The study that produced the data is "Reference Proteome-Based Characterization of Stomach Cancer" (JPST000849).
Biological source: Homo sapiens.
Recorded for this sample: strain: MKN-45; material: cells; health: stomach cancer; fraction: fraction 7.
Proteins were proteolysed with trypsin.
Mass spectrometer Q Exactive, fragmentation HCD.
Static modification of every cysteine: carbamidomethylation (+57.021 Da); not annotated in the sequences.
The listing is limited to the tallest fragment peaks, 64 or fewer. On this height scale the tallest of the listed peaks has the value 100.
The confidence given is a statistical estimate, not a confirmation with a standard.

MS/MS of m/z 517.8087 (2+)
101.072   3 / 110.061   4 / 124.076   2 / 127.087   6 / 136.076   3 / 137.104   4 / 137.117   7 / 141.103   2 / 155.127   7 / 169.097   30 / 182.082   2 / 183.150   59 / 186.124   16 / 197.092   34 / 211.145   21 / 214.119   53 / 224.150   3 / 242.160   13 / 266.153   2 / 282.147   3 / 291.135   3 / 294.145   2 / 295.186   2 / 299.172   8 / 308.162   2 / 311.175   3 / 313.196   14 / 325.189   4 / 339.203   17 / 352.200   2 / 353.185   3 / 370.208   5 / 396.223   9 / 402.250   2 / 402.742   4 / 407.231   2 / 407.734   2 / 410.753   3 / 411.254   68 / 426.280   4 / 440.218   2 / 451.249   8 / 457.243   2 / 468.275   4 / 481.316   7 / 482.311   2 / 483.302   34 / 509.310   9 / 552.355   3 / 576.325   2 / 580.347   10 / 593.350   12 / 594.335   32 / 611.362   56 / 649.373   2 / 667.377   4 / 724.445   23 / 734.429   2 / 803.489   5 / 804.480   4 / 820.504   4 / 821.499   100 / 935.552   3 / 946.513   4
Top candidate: VNPIQGLASK[+8.0142]
Certainty: firm
Molecular formula: C39[13C]6H79N11[15N]2O14 | Matched intensity: 85% | Bond coverage: 9 of 9 | Species: Homo sapiens | Order not shown by the fragments: none
Ions assigned: 821.499 y8, 411.254 y8 2+, 183.150 internal PI-CO, 611.362 y6, 214.119 b2, 197.092 b2-NH3, 483.302 y5, 594.335 y6-NH3, 724.445 y7, 211.145 internal PI, 339.203 internal PIQ, 186.124 a2, 313.196 y3, 242.160 y2, 593.350 y6-H2O, 580.347 internal PIQGLA, 509.310 internal PIQGL, 396.223 internal PIQG, 299.172 internal IQG, 137.117 y1-H2O, 155.127 y1, 803.489 y8-H2O, 370.208 internal QGLA, 468.275 y9 2+, 426.280 y4, 804.480 y8-NH3, 402.742 y8-NH3 2+, 325.189 internal NPI, 224.150 y2-H2O, 101.072 Imm-Q, 311.175 b3, 294.145 b3-NH3, 402.250 y8-H2O 2+, 295.186 y3-H2O, 407.231 b4-NH3